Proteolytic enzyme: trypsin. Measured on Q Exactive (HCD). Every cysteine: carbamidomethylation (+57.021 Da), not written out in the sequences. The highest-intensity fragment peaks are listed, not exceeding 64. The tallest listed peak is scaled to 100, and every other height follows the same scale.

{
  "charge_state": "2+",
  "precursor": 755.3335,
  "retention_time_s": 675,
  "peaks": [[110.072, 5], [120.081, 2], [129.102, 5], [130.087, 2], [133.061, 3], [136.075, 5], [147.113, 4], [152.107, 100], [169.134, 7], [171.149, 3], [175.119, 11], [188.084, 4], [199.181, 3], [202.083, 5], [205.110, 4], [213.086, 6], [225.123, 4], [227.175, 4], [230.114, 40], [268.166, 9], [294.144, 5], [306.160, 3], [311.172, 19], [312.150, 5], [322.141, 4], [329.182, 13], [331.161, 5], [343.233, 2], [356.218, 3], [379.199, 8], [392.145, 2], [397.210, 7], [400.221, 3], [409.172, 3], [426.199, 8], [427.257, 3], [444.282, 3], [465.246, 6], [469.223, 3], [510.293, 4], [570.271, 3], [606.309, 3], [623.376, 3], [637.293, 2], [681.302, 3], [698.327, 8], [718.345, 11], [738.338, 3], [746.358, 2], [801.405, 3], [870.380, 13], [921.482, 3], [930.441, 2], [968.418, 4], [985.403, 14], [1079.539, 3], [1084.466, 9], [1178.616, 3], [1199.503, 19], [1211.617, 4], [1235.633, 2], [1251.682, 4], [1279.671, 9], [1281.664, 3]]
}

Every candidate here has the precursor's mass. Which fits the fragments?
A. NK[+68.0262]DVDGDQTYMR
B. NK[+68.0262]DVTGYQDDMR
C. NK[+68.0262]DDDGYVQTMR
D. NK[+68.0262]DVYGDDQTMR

Option A.

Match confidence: good
Peak assignments: 311.172: b2; 1199.503: y10; 985.403: y8; 870.380: y7; 175.119: y1; 1084.466: y9; 426.199: b3; 698.327: y5; 294.144: b2-NH3; 136.075: imm. Y; 409.172: b3-NH3; 306.160: y2; 469.223: y3; 681.302: y5-NH3; 570.271: y4